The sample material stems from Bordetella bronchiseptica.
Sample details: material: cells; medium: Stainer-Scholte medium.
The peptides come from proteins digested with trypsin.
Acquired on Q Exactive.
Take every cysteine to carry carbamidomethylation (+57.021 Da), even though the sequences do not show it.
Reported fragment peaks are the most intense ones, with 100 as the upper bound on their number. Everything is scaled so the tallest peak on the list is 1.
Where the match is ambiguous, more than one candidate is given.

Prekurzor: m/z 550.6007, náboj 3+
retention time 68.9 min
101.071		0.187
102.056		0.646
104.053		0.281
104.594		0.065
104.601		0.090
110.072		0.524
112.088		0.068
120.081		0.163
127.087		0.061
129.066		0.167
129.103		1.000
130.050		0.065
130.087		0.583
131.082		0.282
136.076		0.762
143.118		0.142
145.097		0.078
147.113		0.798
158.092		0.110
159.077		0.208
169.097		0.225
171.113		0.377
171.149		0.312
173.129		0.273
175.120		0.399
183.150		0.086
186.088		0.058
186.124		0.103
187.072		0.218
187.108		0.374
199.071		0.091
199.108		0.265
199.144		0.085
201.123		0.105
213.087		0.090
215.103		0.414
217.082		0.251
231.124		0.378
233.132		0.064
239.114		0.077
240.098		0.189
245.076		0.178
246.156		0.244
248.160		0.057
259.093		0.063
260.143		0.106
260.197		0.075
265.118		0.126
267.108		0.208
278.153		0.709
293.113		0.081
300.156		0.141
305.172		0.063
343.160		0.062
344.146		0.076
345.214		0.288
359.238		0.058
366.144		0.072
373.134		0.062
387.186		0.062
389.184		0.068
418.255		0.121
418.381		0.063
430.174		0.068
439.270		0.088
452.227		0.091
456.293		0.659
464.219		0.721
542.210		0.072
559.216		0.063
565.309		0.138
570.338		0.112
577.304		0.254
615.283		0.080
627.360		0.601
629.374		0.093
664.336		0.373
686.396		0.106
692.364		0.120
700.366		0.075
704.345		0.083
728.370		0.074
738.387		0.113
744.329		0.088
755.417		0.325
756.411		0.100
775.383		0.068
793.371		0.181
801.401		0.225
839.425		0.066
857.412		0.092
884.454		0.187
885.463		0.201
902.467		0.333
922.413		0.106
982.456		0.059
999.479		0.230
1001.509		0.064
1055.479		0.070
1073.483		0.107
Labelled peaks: imm E at 102.06, imm M at 104.05, imm H at 110.07, y1-H2O at 129.10, y1-NH3 at 130.09, imm Y at 136.08, a2 at 143.12, y1 at 147.11, b2 at 171.11, y2-H2O at 260.14, y2 at 278.15, internal-IGE at 300.16, internal-ESIG at 387.19, y3-H2O at 389.18, b4-H2O at 418.26, internal-HEY at 430.17, internal-GKHE at 452.23, y4 at 464.22, internal-HEYE at 559.22, b5 at 565.31, y5 at 577.30, y6 at 664.34, b6 at 728.37, y7 at 793.37, b7 at 857.41, y8 at 922.41, b9-H2O at 1055.48, b9 at 1073.48
Proposed peptide: LGKHEYEESIGEMK
Est. probability: 0.99
Alternative assignments: -
Formula: C71H112N18O25S
Mass error: +2.2 ppm
Bonds covered: 9 of 13
Protein match: Bacterioferritin (bfr, A0ABR4RG81)
Species: Bordetella bronchiseptica
Observed mass: 1648.780 Da